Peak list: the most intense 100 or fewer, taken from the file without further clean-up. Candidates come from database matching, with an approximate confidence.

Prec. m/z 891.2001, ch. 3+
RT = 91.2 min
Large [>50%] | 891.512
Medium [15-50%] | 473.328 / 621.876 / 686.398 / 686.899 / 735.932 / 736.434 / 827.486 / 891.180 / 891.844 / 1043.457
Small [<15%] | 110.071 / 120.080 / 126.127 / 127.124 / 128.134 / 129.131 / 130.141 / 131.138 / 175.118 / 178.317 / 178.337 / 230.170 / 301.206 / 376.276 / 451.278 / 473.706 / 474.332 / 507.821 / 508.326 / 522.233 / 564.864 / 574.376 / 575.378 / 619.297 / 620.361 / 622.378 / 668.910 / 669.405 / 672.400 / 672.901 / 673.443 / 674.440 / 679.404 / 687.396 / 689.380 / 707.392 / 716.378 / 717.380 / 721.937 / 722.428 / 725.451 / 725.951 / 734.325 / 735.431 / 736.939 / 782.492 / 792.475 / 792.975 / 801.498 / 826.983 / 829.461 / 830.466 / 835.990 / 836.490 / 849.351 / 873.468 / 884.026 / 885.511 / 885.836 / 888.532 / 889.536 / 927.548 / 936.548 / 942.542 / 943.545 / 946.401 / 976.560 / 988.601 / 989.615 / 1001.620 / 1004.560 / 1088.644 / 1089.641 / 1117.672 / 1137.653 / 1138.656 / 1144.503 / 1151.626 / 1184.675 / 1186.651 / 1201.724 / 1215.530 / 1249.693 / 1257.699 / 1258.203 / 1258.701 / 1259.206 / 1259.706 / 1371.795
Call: [TMT6plex]-AK[TMT6plex]NEILDEVISLSQVTPK[TMT6plex]
Posterior probability: 0.99
Intensity explained: 52% | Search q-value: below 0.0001 | From protein: Dynamin-like GTPase OPA1, mitochondrial (OPA1, O60313) | Protein's organism: Homo sapiens
Annotated peaks:
126.127  reporter ion
127.124  reporter ion
128.134  reporter ion
129.131  reporter ion
130.141  reporter ion
131.138  reporter ion
230.170  cleaved tag
301.206  b1
376.276  y1
451.278  b4^2
473.328  y2
474.332  y2+i
507.821  b5^2
508.326  b5^2+i
574.376  y3
575.378  y3+i
621.876  b7^2
622.378  b7^2+i
673.443  y4
674.440  y4+i
686.398  b8^2
686.899  b8^2+i
687.396  b8^2+2i
735.932  b9^2
736.434  b9^2+i
736.939  b9^2+2i
792.475  b10^2
792.975  b10^2+i
801.498  y5
826.983  b11-H2O^2
827.486  b11-H2O^2+i
835.990  b11^2
836.490  b11^2+i
884.026  b12-NH3^2
888.532  y6
889.536  y6+i
1001.620  y7
1088.644  y8
1089.641  y8+i
1201.724  y9
1371.795  b8
Probable co-eluting peptide: [TMT6plex]-YNLSPSIFFC[Carbamidomethyl]ATPPDDGNLC[Carbamidomethyl]R [z=3] - y1 175.118, y5 619.297, b3 620.361, b4 707.392, y6 734.325, y7 849.351, y8 946.401, b7 1004.560, y9 1043.457, y10 1144.503, b8 1151.626

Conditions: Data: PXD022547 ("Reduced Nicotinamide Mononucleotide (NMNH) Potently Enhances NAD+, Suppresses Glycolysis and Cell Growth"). The specimen is from Homo sapiens. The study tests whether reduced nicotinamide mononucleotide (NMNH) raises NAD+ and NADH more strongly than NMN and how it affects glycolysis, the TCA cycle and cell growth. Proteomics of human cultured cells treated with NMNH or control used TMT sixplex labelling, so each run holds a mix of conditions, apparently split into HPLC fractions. Recorded for this sample: material: cultured cells. enzyme=trypsin. Instrument: Orbitrap Fusion Lumos, HCD.